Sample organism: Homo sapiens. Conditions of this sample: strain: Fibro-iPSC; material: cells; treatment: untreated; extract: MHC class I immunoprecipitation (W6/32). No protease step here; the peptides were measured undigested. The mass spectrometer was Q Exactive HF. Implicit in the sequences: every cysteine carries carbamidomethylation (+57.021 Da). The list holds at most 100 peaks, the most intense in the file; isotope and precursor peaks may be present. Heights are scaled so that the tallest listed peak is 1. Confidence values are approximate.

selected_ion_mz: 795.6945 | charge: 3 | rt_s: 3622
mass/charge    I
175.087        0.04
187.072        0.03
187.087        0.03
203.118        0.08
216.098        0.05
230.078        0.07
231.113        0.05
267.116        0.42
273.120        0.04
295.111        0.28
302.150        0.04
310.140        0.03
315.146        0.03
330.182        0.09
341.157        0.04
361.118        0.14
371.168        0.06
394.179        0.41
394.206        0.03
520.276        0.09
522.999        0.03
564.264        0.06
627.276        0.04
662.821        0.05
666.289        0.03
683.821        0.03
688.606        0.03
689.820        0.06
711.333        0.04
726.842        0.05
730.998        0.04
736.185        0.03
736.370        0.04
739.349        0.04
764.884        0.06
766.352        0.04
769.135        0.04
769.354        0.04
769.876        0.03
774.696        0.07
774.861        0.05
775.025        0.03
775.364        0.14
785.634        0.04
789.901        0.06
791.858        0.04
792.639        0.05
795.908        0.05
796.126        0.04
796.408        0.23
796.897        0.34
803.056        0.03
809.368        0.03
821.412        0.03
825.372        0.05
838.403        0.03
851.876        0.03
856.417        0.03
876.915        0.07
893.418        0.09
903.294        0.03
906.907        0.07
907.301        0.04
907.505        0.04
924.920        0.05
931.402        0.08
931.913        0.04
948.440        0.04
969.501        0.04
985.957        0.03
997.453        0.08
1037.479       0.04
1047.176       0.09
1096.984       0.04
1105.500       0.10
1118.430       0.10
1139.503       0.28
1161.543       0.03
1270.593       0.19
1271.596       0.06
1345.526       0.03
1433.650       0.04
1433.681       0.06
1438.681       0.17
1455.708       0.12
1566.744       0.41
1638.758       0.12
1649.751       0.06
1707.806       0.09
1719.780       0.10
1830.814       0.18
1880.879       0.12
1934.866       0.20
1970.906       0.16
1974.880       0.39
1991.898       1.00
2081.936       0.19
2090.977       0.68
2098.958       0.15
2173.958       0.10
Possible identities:
1) M(+15.99)FVGSQATNYGEDLTKNHDEL 0.90
Mods: oxidation on M1
Chemical formula: C101H153N27O38S
Calculated mass: 2384.0591 Da
Explained intensity: 44%
Bond coverage: 9 of 20
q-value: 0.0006
Observed mass: 2384.062 Da
Order not shown by the fragments: M1-F2, S5-Q6, A7-N9, G11-D13, T15-K16, N17-L21
Peak identities: 187.072 -> GE internal | 216.098 -> SQ internal | 231.113 -> b2-CH4SO | 267.116 -> a2 | 273.120 -> GSQ internal | 295.111 -> b2 | 330.182 -> b3-CH4SO | 394.179 -> b3 | 627.276 -> y5 | 666.289 -> b6 | 838.403 -> y7-H2O | 851.876 -> y15-NH3^2 | 856.417 -> y7 | 969.501 -> y8 | 1037.479 -> y19-NH3^2 | 1270.593 -> y11 | 1271.596 -> y11 13C | 1433.650 -> y12 | 1719.780 -> y15 | 1830.814 -> y16-NH3 | 1934.866 -> y17 | 1974.880 -> y18-NH3 | 1991.898 -> y18 | 2090.977 -> y19